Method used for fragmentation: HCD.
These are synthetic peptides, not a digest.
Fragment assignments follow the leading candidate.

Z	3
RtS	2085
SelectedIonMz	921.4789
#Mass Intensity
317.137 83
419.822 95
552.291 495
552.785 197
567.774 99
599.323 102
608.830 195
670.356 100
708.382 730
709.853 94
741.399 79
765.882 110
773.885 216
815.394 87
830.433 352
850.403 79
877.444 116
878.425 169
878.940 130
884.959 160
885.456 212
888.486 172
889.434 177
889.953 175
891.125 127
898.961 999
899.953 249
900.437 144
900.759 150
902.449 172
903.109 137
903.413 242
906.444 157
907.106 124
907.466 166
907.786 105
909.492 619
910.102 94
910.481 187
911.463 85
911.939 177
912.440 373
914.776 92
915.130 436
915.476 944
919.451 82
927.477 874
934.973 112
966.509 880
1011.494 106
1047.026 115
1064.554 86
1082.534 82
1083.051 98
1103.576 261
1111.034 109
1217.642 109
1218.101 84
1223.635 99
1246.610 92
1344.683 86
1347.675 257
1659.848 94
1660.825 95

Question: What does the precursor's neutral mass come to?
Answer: 2761.415 Da = 3 × (m/z − 1.00728).

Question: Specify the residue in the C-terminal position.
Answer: R = arginine.

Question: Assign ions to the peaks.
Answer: b2 = 317.137, y13^2+ = 552.291, y7 = 599.323, y14^2+ = 608.830, y8 = 670.356, y16^2+ = 708.382, b14^2+ = 709.853, y9 = 741.399, y17^2+ = 765.882, b15^2+ = 773.885, b16^2+ = 830.433, b8-NH3 = 877.444, b17-H2O^2+ = 889.953, b17^2+ = 898.961, y11 = 909.492, p-H2O^3+ = 915.476, b18^2+ = 927.477, y21^2+ = 934.973, y12 = 966.509, b21^2+ = 1047.026, b10 = 1064.554, b22^2+ = 1082.534, y13 = 1103.576, b26^2+ = 1217.642, y27^2+ = 1223.635, y15 = 1344.683, b13 = 1347.675, b16 = 1659.848

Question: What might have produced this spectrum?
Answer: C(+57.02)RPQPLAALGPADAQLHGPAAAGGGVGPR, probability 0.99

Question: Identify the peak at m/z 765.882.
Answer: The signal at m/z 765.882 is annotated y17^2+: the last 17 residues (DAQLHGPAAAGGGVGPR), charge 2+.

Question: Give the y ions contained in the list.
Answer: y7, y8, y9, y11, y12, y13, y14, y15, y16, y17, y21 and y27.

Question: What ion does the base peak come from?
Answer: At m/z 898.961 the ion is b17^2+, which denotes the first 17 residues (CRPQPLAALGPADAQLH), charge 2+.

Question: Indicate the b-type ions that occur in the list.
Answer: b2, b10, b13, b14, b15, b16, b17, b18, b21, b22 and b26.